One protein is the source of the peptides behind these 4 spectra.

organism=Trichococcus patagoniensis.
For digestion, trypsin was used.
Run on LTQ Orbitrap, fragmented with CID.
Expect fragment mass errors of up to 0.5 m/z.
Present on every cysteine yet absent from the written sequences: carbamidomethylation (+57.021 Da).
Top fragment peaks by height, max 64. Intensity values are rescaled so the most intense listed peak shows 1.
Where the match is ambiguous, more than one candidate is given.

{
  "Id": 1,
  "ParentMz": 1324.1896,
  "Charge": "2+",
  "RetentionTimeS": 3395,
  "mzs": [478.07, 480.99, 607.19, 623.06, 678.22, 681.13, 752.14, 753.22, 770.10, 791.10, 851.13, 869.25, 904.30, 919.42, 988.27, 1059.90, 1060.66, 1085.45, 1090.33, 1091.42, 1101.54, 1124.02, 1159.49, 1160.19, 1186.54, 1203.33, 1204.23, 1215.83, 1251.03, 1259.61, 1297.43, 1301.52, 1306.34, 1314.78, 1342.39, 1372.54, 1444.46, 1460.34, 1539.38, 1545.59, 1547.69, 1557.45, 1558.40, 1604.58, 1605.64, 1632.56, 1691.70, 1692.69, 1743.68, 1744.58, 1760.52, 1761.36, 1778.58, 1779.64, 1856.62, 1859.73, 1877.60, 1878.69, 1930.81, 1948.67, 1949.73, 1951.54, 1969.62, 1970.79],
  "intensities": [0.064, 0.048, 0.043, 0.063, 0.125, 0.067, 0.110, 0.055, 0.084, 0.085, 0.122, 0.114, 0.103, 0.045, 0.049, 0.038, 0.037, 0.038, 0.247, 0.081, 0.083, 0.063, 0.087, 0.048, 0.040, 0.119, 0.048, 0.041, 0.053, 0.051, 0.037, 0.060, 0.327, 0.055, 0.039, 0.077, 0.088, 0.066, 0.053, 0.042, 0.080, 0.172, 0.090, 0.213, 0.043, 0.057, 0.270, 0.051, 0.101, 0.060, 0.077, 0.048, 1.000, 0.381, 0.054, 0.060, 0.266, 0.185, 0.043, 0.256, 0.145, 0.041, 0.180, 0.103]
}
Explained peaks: y4 = 478.07 | y5 = 607.19 | y6 = 678.22 | y7 = 791.10 | y8 = 904.30 | y10 = 1090.33 | y11 = 1203.33 | y13 = 1460.34 | y14 = 1547.69 | y15 = 1604.58 | y16 = 1691.70 | y17 = 1778.58 | y18 = 1877.60 | y19 = 1948.67 | y21^2 = 1059.90 | y22^2 = 1124.02 | y23^2 = 1159.49 | y24^2 = 1215.83 | y25^2 = 1259.61 | b8 = 770.10 | b9 = 869.25 | b15 = 1444.46 | b16 = 1557.45 | b18 = 1743.68 | b19 = 1856.62 | b20 = 1969.62 | y17-H2O = 1760.52 | y18-H2O = 1859.73 | y19-H2O = 1930.81 | b7-H2O = 681.13 | b8-H2O = 752.14 | b9-H2O = 851.13 | b14-H2O = 1297.43 | b16-H2O = 1539.38 | y10 iso1 = 1091.42 | y11 iso1 = 1204.23 | b16 iso1 = 1558.40 | y15 iso1 = 1605.64 | y16 iso1 = 1692.69 | b18 iso1 = 1744.58 | y17-H2O iso1 = 1761.36 | y17 iso1 = 1779.64 | y18 iso1 = 1878.69 | y19 iso1 = 1949.73 | b20 iso1 = 1970.79
Interpretation: ESIAQVAAVSSGSKEIGELIAEAMEK
Assignment confidence: very high

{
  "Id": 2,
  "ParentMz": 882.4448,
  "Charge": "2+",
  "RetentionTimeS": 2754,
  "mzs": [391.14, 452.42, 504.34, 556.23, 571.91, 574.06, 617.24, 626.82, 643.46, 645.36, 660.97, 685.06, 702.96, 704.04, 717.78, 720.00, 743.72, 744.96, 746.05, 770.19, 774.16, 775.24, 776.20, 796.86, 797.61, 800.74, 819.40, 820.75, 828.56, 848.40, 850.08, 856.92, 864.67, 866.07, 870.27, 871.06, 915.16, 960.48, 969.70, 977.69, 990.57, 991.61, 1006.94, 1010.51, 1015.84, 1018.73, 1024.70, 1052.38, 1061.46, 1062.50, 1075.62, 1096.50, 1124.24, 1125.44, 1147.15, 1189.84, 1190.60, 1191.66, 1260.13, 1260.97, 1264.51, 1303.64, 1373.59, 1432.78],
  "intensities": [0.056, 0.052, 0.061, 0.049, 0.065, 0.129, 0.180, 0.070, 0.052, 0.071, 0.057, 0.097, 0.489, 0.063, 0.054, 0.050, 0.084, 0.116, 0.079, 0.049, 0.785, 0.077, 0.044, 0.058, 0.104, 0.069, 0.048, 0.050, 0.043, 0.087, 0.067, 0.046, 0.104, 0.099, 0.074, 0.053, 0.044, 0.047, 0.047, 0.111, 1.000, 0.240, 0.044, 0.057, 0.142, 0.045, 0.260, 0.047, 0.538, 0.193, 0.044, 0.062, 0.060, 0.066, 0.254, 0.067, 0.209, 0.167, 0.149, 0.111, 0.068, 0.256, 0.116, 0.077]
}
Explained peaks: y3 = 391.14 | y4 = 504.34 | y5 = 617.24 | y8 = 990.57 | y9 = 1061.46 | y10 = 1190.60 | y11 = 1303.64 | y12 = 1432.78 | b5 = 574.06 | b6 = 702.96 | b7 = 774.16 | b12 = 1373.59 | b5-H2O = 556.23 | b6-H2O = 685.06 | b6 iso1 = 704.04 | b7 iso1 = 775.24 | y8 iso1 = 991.61 | y9 iso1 = 1062.50 | y10 iso1 = 1191.66
Interpretation: MEAELEAPYILITDR
Assignment confidence: very high

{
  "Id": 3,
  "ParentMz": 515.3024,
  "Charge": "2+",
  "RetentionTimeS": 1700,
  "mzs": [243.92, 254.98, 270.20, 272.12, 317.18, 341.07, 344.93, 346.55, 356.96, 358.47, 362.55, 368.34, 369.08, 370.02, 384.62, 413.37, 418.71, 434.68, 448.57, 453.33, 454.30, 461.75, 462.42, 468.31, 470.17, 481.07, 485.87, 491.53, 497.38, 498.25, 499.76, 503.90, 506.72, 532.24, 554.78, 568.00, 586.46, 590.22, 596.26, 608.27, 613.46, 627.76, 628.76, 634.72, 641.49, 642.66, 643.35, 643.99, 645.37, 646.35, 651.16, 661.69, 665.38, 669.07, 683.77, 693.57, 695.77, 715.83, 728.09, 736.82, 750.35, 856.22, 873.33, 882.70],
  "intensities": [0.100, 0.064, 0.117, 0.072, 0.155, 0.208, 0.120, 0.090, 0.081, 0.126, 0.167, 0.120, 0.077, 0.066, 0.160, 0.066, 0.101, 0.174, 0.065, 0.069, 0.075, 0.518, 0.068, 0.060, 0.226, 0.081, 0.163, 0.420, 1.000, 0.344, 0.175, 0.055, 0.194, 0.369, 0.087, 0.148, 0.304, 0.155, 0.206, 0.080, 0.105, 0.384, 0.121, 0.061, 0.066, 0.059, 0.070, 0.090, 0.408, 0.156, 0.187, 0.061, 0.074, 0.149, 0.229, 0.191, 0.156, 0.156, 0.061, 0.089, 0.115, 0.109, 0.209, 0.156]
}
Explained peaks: y5 = 532.24 | y6 = 645.37 | y8 = 873.33 | b3 = 272.12 | b7-H2O = 665.38 | y6 iso1 = 646.35
Interpretation: GVDILANTVK
Assignment confidence: very high

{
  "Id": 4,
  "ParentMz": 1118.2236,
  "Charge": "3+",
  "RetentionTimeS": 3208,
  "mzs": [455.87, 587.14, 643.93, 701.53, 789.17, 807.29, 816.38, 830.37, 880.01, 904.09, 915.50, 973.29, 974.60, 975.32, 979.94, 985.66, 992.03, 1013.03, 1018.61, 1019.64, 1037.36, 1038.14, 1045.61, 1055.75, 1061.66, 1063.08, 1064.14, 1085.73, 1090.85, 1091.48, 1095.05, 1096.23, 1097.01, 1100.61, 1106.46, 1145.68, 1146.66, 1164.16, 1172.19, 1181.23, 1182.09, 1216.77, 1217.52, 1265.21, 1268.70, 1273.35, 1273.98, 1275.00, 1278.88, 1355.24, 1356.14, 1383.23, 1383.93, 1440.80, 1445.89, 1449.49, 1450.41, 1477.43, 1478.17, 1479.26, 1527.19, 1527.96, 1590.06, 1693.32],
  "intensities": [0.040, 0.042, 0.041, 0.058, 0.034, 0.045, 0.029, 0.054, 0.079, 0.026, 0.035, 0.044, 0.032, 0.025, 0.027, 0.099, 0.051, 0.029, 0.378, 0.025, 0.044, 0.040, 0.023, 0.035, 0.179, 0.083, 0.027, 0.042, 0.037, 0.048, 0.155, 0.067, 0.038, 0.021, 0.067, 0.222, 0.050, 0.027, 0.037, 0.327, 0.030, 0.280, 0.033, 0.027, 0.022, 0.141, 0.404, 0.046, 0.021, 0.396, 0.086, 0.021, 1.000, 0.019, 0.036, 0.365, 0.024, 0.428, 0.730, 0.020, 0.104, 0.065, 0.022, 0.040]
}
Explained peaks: y15^2 = 830.37 | y16^2 = 880.01 | y18^2 = 1037.36 | y19^2 = 1095.05 | y20^2 = 1145.68 | y21^2 = 1181.23 | y22^2 = 1216.77 | y23^2 = 1273.98 | y24^2 = 1355.24 | y25^2 = 1383.93 | y26^2 = 1449.49 | y27^2 = 1478.17 | y27^3 = 985.66 | y28^2 = 1527.19 | y28^3 = 1018.61 | y29^3 = 1061.66 | b5 = 455.87 | b7 = 643.93 | b10 = 992.03 | b11 = 1063.08 | b12 = 1164.16 | b16 = 1693.32 | b11 iso1 = 1064.14
Interpretation: GLEVGMGYNAATDEWVNM(+15.99)IEAGIVDPTKVTR
Assignment confidence: high

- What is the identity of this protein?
  Chaperonin GroEL (groEL, A0A2T5I8C0).

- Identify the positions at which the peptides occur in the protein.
  GVDILANTVK (18-27), ESIAQVAAVSSGSKEIGELIAEAMEK (141-166), MEAELEAPYILITDR (209-223), GLEVGMGYNAATDEWVNMIEAGIVDPTKVTR (468-498).

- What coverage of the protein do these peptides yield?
  Coverage 15% (82/537 residues).